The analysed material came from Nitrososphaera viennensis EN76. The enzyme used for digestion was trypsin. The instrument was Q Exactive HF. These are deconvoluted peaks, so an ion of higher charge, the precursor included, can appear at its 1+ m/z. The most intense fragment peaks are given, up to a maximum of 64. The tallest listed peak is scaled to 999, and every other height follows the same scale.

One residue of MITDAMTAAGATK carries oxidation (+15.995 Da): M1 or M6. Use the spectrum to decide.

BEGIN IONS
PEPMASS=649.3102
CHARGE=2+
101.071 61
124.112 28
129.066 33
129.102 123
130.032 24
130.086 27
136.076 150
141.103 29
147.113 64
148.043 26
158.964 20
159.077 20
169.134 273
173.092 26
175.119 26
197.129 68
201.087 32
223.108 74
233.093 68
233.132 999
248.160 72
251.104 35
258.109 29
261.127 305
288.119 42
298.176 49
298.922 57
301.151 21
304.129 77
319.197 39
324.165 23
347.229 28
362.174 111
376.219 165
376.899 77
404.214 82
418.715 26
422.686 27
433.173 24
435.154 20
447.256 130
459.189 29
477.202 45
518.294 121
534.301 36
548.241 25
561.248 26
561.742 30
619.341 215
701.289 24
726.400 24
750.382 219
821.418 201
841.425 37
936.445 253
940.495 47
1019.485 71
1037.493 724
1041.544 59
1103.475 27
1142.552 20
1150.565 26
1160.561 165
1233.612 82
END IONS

The ions b2+ at 261.127, y10+ at 936.445 and y11+ at 1037.493 fit M1 and not M6. It sits on M1: M(ox)ITDAMTAAGATK.

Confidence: 99%
Annotation:
a2+	233.132
y11+	1037.493
b2+	261.127
y10+	936.445
y8+	750.382
y7+	619.341
y9+	821.418
y4+	376.219
y5+	447.256
y1-H2O+	129.102
y6+	518.294
b3+	362.174
y2+	248.160
y11-H2O+	1019.485
b2-CH4SO+	197.129
y1+	147.113
internal AG-CO	101.071
b3-CH4SO+	298.176
b4+	477.202
internal TDA	288.119
y3+	319.197
internal AG	129.066
b4-H2O+	459.189
y1-NH3+	130.086
internal TA	173.092
b5+	548.241
internal TAAG	301.151